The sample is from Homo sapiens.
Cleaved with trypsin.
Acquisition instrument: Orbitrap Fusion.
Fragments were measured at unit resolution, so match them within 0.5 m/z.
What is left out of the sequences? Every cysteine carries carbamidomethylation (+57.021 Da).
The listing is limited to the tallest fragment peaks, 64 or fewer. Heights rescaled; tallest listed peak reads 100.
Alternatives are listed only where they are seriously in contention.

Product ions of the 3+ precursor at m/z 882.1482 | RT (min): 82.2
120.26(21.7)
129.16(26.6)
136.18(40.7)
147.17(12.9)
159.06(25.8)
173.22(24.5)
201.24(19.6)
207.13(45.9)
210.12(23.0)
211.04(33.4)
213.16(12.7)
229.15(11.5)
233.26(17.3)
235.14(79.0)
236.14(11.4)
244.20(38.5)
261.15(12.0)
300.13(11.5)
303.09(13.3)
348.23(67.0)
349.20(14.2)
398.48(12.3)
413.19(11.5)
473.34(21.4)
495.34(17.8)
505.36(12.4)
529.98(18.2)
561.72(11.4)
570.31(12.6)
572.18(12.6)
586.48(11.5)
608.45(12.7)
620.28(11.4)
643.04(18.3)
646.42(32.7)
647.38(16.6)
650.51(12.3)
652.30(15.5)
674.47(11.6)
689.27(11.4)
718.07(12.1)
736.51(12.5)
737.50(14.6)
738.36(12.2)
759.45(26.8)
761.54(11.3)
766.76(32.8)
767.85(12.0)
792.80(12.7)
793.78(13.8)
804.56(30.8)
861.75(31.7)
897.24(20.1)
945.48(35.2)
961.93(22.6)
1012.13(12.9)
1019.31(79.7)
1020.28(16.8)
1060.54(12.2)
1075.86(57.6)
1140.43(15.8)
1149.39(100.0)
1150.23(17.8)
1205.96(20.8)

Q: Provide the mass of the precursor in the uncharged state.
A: Evaluating 3 × (m/z − 1.00728) gives 2643.423 Da.

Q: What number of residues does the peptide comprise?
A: 22 residues long.

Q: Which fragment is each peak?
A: 120.26 Imm-F, 129.16 y1-H2O, 136.18 Imm-Y, 147.17 y1, 159.06 Imm-W, 207.13 a2, 235.14 b2, 348.23 b3, 473.34 y7++, 495.34 b4, 529.98 y8++, 586.48 y9++, 608.45 b5, 646.42 y5, 647.38 y5 isotope, 736.51 y12++, 737.50 b13++, 759.45 y6, 766.76 y19+++, 804.56 y20+++, 861.75 y14++, 897.24 y15++, 945.48 y7, 1019.31 y17++, 1060.54 b9, 1075.86 y18++, 1149.39 y19++, 1205.96 y20++

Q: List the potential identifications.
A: AYIFIDEAHITQALIWLSQRQK
Estimated probability: 0.99

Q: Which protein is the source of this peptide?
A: Alpha-2-macroglobulin (A2M, P01023), residues 1054 to 1075.

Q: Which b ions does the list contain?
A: b2, b3, b4, b5, b9 and b13.